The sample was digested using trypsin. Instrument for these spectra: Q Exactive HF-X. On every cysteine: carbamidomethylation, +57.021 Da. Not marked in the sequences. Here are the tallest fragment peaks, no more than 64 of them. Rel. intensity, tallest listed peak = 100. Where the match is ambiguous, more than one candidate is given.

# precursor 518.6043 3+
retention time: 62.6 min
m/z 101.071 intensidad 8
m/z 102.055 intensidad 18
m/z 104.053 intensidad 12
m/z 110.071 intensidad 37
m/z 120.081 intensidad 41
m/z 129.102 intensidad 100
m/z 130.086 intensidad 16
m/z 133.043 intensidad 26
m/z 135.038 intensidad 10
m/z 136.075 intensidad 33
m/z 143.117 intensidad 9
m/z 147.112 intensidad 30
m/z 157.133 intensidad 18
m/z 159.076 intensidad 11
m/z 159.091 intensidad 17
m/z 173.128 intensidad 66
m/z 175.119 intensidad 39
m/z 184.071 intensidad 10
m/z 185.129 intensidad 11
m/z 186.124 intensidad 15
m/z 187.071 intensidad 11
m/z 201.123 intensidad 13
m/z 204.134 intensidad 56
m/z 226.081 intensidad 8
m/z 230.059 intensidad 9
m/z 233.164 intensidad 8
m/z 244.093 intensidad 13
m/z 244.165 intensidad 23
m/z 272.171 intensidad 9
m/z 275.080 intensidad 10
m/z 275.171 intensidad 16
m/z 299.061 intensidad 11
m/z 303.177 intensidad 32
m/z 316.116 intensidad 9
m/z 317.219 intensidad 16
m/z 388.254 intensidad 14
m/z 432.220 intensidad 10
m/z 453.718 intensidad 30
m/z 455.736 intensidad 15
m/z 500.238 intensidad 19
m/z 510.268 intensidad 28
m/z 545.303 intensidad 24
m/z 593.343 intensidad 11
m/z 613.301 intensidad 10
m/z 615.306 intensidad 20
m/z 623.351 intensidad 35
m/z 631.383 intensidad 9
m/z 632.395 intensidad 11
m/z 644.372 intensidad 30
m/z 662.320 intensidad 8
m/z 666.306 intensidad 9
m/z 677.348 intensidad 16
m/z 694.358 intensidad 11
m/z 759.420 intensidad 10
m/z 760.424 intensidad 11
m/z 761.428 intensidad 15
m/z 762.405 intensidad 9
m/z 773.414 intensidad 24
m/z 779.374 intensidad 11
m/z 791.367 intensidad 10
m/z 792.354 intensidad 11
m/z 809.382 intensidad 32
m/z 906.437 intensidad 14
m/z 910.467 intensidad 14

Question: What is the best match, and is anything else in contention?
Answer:
  SLKWEHEVLEQR	99%

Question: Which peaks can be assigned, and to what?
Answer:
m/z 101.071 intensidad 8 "imm(Q)"
m/z 102.055 intensidad 18 "imm(E)"
m/z 104.053 intensidad 12 "unknown"
m/z 110.071 intensidad 37 "imm(H)"
m/z 120.081 intensidad 41 "unknown"
m/z 129.102 intensidad 100 "unknown"
m/z 130.086 intensidad 16 "unknown"
m/z 133.043 intensidad 26 "unknown"
m/z 135.038 intensidad 10 "unknown"
m/z 136.075 intensidad 33 "unknown"
m/z 143.117 intensidad 9 "unknown"
m/z 147.112 intensidad 30 "unknown"
m/z 157.133 intensidad 18 "unknown"
m/z 159.076 intensidad 11 "unknown"
m/z 159.091 intensidad 17 "imm(W)"
m/z 173.128 intensidad 66 "a2"
m/z 175.119 intensidad 39 "y1"
m/z 184.071 intensidad 10 "unknown"
m/z 185.129 intensidad 11 "unknown"
m/z 186.124 intensidad 15 "unknown"
m/z 187.071 intensidad 11 "unknown"
m/z 201.123 intensidad 13 "b2"
m/z 204.134 intensidad 56 "unknown"
m/z 226.081 intensidad 8 "unknown"
m/z 230.059 intensidad 9 "unknown"
m/z 233.164 intensidad 8 "unknown"
m/z 244.093 intensidad 13 "unknown"
m/z 244.165 intensidad 23 "unknown"
m/z 272.171 intensidad 9 "unknown"
m/z 275.080 intensidad 10 "unknown"
m/z 275.171 intensidad 16 "unknown"
m/z 299.061 intensidad 11 "unknown"
m/z 303.177 intensidad 32 "y2"
m/z 316.116 intensidad 9 "unknown"
m/z 317.219 intensidad 16 "unknown"
m/z 388.254 intensidad 14 "unknown"
m/z 432.220 intensidad 10 "y3"
m/z 453.718 intensidad 30 "unknown"
m/z 455.736 intensidad 15 "y7++"
m/z 500.238 intensidad 19 "unknown"
m/z 510.268 intensidad 28 "unknown"
m/z 545.303 intensidad 24 "y4"
m/z 593.343 intensidad 11 "unknown"
m/z 613.301 intensidad 10 "y9++"
m/z 615.306 intensidad 20 "unknown"
m/z 623.351 intensidad 35 "unknown"
m/z 631.383 intensidad 9 "unknown"
m/z 632.395 intensidad 11 "unknown"
m/z 644.372 intensidad 30 "y5"
m/z 662.320 intensidad 8 "unknown"
m/z 666.306 intensidad 9 "unknown"
m/z 677.348 intensidad 16 "y10++"
m/z 694.358 intensidad 11 "unknown"
m/z 759.420 intensidad 10 "unknown"
m/z 760.424 intensidad 11 "unknown"
m/z 761.428 intensidad 15 "unknown"
m/z 762.405 intensidad 9 "unknown"
m/z 773.414 intensidad 24 "y6"
m/z 779.374 intensidad 11 "unknown"
m/z 791.367 intensidad 10 "unknown"
m/z 792.354 intensidad 11 "unknown"
m/z 809.382 intensidad 32 "unknown"
m/z 906.437 intensidad 14 "unknown"
m/z 910.467 intensidad 14 "y7"

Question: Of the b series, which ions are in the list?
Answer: b2.

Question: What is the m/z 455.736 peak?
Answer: The peak at m/z 455.736 is the ion y7++, which here means the last 7 residues (HEVLEQR), charge 2+.

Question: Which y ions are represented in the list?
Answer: y1, y2, y3, y4, y5, y6, y7, y9 and y10.

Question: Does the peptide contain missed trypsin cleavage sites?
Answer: 1: after K3.